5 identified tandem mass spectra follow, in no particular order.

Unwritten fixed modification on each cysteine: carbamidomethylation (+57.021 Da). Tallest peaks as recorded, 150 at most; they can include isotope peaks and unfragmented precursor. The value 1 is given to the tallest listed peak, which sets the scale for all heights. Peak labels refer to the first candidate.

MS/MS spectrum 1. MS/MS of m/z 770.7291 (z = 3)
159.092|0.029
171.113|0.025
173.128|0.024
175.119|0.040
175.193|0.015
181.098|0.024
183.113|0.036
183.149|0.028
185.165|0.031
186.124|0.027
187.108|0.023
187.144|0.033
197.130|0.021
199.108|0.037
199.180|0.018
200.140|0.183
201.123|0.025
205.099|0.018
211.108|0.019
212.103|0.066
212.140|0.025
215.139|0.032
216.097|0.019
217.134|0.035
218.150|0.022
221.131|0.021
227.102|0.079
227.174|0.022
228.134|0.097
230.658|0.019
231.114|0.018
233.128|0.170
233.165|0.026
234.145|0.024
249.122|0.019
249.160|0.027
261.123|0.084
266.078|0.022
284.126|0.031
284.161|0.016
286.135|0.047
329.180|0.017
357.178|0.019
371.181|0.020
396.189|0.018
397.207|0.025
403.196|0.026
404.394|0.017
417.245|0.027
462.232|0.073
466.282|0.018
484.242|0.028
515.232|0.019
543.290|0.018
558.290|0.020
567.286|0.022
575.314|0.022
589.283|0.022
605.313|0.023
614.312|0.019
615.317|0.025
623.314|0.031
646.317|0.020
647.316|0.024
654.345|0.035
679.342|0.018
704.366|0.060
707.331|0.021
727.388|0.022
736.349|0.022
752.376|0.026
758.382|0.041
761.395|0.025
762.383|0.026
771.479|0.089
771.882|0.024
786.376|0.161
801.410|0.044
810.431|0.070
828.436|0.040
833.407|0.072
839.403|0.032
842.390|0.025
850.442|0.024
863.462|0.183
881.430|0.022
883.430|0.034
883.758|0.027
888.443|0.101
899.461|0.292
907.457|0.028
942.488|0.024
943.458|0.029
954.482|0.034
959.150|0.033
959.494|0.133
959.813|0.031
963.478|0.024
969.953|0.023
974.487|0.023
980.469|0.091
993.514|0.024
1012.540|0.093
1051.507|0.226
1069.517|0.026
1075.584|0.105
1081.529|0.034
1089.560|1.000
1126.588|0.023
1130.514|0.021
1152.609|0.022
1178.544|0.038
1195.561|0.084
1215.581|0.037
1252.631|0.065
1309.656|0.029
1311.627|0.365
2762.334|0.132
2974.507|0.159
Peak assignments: {"218.15": "y2 +AK", "417.25": "y4 +AQ", "863.46": "y8", "1089.56": "y10 +PE", "1252.63": "y11 +Y", "228.13": "b2 +NI", "357.18": "b3 +E", "614.31": "b6 +SLG", "828.44": "b8 +LT", "959.49": "b9 +M", "201.12": "y2-NH3", "974.49": "y9-H2O", "211.11": "b2-NH3", "810.43": "b8-H2O", "200.14": "a2", "329.18": "a3", "284.13": "int PEG"}
Assignment: NIESLGLTMVYPEGFLEAQAK (90%)

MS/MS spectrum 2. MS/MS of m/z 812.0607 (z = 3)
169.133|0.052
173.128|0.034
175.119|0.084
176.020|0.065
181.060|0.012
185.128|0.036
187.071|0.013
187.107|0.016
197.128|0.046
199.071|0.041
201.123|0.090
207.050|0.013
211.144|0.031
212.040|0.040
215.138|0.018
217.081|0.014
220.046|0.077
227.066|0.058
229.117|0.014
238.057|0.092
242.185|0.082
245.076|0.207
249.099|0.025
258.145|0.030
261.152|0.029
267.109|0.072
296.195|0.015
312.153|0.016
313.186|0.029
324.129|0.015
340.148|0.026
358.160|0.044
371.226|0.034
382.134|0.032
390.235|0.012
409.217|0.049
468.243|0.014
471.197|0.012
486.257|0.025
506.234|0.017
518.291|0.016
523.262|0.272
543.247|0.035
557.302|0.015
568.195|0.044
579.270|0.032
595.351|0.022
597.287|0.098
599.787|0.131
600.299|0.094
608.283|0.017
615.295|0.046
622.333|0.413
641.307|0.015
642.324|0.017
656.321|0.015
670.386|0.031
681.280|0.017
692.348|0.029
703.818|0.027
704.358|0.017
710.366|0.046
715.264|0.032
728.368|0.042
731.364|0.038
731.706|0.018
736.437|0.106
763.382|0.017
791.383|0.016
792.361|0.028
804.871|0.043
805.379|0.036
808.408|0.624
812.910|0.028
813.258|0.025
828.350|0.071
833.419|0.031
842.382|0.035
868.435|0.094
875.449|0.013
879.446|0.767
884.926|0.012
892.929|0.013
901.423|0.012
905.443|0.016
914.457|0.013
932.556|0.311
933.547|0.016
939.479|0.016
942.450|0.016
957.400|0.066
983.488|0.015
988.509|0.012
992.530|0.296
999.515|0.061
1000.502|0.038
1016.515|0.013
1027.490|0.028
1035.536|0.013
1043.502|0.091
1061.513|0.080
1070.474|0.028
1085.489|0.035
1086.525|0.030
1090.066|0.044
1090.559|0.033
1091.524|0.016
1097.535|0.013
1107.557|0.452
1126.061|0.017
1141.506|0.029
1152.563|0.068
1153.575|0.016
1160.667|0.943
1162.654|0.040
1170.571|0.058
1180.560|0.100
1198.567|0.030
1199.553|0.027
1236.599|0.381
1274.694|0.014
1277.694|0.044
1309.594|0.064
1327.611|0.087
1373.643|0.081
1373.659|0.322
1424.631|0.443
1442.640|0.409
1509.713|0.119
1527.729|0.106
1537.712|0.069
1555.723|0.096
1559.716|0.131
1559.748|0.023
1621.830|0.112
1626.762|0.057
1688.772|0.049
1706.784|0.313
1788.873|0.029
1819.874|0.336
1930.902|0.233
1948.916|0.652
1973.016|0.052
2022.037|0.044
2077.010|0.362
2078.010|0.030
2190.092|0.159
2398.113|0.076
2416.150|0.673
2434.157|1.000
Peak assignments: {"175.12": "y1 +R", "409.22": "y3 +FS", "523.26": "y4 +N", "622.33": "y5 +V", "808.41": "y6 +W", "879.45": "y7 +A", "992.53": "y8 +I", "1107.56": "y9 +D", "1236.60": "y10 +E", "1373.66": "y11 +H", "1559.72": "y13 +GE", "1706.78": "y14 +F", "1819.87": "y15 +L", "1948.92": "y16 +E", "2077.01": "y17 +K", "2190.09": "y18 +L", "245.08": "b2 +ED", "358.16": "b3 +L", "486.26": "b4 +K", "615.30": "b5 +E", "875.45": "b7 +LF", "1061.51": "b9 +GE", "1198.57": "b10 +H", "599.79": "b10++", "1327.61": "b11 +E", "1442.64": "b12 +D", "1555.72": "b13 +I", "1626.76": "b14 +A", "506.23": "y4-NH3", "791.38": "y6-NH3", "1688.77": "y14-H2O", "1930.90": "y16-H2O", "227.07": "b2-H2O", "340.15": "b3-H2O", "468.24": "b4-H2O", "597.29": "b5-H2O", "710.37": "b6-H2O", "914.46": "b8-H2O", "1043.50": "b9-H2O", "1180.56": "b10-H2O", "1309.59": "b11-H2O", "1424.63": "b12-H2O", "1537.71": "b13-H2O", "217.08": "a2", "1170.57": "a10", "1527.73": "a13", "2434.16": "p", "185.13": "int IA", "187.07": "int GE", "201.12": "int DL-CO", "229.12": "int DL", "242.19": "int LK", "249.10": "int EH-H2O", "258.15": "int KE", "267.11": "int EH", "324.13": "int GEH", "371.23": "int LKE", "382.13": "int HED", "471.20": "int FGEH", "2078.01": "y17 iso1"}
Assignment: EDLKELFGEHEDIAWVNFSR (99%)

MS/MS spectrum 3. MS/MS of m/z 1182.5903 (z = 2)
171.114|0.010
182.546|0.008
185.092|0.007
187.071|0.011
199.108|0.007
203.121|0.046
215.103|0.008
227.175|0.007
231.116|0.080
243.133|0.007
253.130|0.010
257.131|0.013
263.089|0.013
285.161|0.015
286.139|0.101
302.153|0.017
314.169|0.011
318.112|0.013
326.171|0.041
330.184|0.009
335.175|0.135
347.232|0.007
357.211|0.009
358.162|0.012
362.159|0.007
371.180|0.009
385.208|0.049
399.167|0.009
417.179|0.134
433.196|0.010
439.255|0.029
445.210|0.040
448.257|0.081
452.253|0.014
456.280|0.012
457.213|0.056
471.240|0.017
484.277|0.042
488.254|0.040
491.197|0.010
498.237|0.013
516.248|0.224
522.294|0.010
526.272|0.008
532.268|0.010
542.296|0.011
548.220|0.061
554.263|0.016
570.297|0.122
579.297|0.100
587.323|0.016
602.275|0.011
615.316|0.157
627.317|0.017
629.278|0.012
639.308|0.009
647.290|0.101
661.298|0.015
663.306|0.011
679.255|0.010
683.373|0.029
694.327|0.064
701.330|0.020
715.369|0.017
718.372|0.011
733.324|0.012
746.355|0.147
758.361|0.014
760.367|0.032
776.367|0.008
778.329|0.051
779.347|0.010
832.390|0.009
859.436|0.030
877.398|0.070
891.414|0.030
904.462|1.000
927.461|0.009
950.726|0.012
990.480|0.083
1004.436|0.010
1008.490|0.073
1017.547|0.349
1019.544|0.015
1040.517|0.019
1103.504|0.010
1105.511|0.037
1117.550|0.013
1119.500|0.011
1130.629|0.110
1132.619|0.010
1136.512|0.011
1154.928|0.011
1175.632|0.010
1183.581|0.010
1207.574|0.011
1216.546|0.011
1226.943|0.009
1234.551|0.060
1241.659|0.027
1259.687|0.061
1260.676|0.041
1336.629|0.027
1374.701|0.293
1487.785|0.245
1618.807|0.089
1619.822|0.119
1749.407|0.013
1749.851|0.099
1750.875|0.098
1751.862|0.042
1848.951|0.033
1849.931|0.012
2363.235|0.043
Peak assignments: {"335.18": "y3 +GMK", "448.26": "y4 +I", "579.30": "y5 +M", "694.33": "y6 +D", "904.46": "y8 +PL", "1017.55": "y9 +L", "1130.63": "y10 +L", "1374.70": "y12 +DE", "1487.79": "y13 +L", "1749.85": "y15 +MM", "231.12": "b2 +MV", "330.18": "b3 +V", "445.21": "b4 +D", "516.25": "b5 +A", "615.32": "b6 +V", "746.36": "b7 +M", "877.40": "b8 +M", "990.48": "b9 +L", "1105.51": "b10 +D", "1234.55": "b11 +E", "1241.66": "y11-H2O", "498.24": "b5-H2O", "1216.55": "b11-H2O", "203.12": "a2", "488.25": "a5", "587.32": "a6", "171.11": "int AV", "187.07": "int DA", "215.10": "int VD", "227.18": "int LL", "243.13": "int EL", "263.09": "int MM", "286.14": "int VDA", "302.15": "int AVM", "314.17": "int VVD", "326.17": "int PLD", "358.16": "int LDE", "362.16": "int VMM", "385.21": "int VVDA", "417.18": "int DAVM", "433.20": "int AVMM", "439.26": "int LPLD", "457.21": "int PLDM", "491.20": "int MMLD", "570.30": "int PLDMI", "627.32": "int PLDMIG"}
Assignment: MVVDAVMMLDELLPLDMIGMK (99%)

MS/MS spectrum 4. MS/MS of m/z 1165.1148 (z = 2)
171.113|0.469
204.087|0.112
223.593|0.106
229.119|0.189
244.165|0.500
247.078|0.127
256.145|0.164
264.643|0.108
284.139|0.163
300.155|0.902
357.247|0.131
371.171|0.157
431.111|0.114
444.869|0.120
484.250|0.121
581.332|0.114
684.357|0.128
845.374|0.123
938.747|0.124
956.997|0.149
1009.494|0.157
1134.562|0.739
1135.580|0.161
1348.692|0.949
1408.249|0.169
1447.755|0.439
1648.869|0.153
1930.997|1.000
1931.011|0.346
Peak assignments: {"244.17": "y2 +PK", "357.25": "y3 +L", "1134.56": "y10", "1348.69": "y12 +TI", "1447.76": "y13 +V", "1931.01": "y17", "171.11": "b2 +VA", "300.16": "b3 +E", "957.00": "y17-H2O++", "229.12": "int EV", "256.15": "int PW-CO", "284.14": "int PW", "371.17": "int PWS"}
Assignment: VAEVPWSLVTINAGDCLFLPK (90%)

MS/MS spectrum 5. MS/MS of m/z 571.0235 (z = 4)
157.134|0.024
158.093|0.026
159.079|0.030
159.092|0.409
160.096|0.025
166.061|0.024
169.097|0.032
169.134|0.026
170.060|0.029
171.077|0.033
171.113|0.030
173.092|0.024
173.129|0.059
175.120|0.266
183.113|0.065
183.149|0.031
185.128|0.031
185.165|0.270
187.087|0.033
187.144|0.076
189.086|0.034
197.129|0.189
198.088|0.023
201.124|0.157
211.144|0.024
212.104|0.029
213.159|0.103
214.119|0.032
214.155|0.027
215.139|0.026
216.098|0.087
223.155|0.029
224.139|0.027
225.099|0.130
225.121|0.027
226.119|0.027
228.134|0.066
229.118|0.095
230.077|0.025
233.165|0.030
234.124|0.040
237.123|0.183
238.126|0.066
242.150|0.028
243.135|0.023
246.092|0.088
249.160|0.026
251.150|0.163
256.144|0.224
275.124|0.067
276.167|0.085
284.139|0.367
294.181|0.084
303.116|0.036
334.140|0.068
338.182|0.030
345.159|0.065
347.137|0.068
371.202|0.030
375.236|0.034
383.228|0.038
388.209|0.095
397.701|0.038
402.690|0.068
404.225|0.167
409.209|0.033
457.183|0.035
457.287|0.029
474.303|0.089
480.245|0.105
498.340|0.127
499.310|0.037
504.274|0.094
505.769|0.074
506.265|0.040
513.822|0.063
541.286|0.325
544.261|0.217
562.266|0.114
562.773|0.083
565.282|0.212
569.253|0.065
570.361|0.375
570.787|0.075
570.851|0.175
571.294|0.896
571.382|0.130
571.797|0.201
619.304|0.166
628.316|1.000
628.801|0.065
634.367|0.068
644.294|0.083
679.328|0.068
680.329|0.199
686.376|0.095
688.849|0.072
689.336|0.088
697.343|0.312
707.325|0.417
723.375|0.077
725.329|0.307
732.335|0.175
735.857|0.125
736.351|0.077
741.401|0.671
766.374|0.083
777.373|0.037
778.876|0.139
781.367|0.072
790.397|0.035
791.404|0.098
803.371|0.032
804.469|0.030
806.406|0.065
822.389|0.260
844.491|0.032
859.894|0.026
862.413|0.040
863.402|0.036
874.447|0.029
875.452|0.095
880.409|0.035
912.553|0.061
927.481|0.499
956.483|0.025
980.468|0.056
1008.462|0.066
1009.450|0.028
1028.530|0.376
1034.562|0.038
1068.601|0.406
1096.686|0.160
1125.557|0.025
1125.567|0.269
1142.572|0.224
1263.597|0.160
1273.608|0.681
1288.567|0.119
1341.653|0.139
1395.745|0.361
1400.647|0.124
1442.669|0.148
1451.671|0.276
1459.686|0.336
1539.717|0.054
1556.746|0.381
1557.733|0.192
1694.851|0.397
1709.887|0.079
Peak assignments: {"175.12": "y1 +R", "276.17": "y2 +T", "404.23": "y3 +Q", "541.29": "y4 +H", "628.32": "y5 +S", "741.40": "y6 +L", "371.20": "y6++", "927.48": "y7 +W", "1028.53": "y8 +T", "1142.57": "y9 +N", "1273.61": "y10 +M", "1459.69": "y11 +W", "1556.75": "y12 +P", "778.88": "y12++", "251.15": "b2 +LH", "388.21": "b3 +H", "725.33": "b6 +SSY", "822.39": "b7 +P", "1008.46": "b8 +W", "158.09": "y1-NH3", "1125.56": "y9-NH3", "628.80": "y10-NH3++", "1442.67": "y11-NH3", "1539.72": "y12-NH3", "229.12": "b4-H2O++", "544.26": "b5-H2O", "707.33": "b6-H2O", "402.69": "b7-H2O++", "223.16": "a2", "697.34": "a6", "980.47": "a8", "173.13": "int LS-CO", "183.11": "int LS-H2O", "198.09": "int NT-H2O", "201.12": "int LS", "216.10": "int NT", "225.10": "int HS", "246.09": "int MN", "256.14": "int PW-CO", "275.12": "int HH", "284.14": "int PW", "338.18": "int LSH", "347.14": "int MNT", "159.09": "imm. W", "160.10": "imm. W iso1"}
Assignment: LHHSSYPWMNTWLSHQTR (99%)

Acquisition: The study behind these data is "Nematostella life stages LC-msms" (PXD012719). Material from Nematostella vectensis was analysed. Enzyme: trypsin. These spectra were measured on Q Exactive. The peak lists were processed by MaxQuant, which moves fragments of known charge to their 1+ m/z.